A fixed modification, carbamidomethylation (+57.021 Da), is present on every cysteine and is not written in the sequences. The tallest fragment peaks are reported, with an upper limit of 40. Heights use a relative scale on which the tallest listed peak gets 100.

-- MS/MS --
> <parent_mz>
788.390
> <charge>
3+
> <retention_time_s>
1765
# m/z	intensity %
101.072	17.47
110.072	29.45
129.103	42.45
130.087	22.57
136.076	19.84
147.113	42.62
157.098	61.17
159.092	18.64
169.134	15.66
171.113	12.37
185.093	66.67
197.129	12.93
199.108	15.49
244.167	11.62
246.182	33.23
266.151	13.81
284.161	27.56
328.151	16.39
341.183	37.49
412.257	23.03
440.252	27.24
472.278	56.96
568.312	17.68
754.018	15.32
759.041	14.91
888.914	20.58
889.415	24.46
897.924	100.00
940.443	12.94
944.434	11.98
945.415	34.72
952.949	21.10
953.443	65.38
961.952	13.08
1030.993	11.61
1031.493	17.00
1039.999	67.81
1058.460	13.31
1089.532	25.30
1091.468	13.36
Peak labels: 199.108 -> y(3)²⁺, 185.093 -> b(2), 284.161 -> b(3), 341.183 -> b(4), 440.252 -> b(5), 568.312 -> b(6), 1031.493 -> y(18)-H2O²⁺, 266.151 -> b(3)-H2O, 157.098 -> a(2), 412.257 -> a(5), 101.072 -> immonium Q, 110.072 -> immonium H, 136.076 -> immonium Y
Hits: {"SPVGVQPILNEHTFCVGMSKY": 0.90}
Mods: only the fixed ones | Elemental formula: C105H163N27O31S2 | Calculated mass: 2362.1450 Da | Intensity explained: 33% | Backbone bonds with an ion: 6 of 20 | Source protein: Haptoglobin-related protein (HPR, P00739) | Protein positions: 268-288 | Species: Homo sapiens | Precursor neutral mass: 2362.148 Da | Order taken from the database: S1-P2, P7-M18, S19-Y21

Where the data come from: Sample source (organism): Homo sapiens. Sample details: material: blood plasma; clinical group: obesity; extract: undepleted plasma digest. Fragmentation type: HCD.